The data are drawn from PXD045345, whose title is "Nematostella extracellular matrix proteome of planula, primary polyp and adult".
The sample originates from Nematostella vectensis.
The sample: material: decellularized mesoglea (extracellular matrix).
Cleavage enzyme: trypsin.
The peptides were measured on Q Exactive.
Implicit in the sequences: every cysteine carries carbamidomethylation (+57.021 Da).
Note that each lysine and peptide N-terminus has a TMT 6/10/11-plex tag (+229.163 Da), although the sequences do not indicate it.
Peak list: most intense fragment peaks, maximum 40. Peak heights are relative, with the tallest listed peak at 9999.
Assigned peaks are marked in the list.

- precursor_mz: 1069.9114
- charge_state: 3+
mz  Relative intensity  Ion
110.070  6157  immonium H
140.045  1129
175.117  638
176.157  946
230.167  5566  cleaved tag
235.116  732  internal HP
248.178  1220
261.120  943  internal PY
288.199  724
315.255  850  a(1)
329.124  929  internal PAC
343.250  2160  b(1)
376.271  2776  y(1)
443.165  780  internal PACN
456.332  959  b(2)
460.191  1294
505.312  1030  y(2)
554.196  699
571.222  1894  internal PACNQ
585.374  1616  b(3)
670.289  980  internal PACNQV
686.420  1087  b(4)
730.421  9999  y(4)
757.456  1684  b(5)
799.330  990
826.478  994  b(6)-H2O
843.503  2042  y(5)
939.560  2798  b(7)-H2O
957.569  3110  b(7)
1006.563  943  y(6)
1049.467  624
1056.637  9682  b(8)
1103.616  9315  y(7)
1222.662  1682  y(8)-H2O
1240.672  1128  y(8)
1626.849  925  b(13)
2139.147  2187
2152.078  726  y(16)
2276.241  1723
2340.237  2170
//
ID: LLETASIVPACNQVELHPYLPQEK
Confidence: 99%
PTMs: only the fixed ones | Bond coverage: 15 of 23 | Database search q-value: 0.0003 | Protein: NADP-dependent oxidoreductase domain-containing protein (NEMVEDRAFT_v1g190239, A7SIT3) | Order taken from the database: S6-I7, P9-Q13, V14-L16, P21-Q22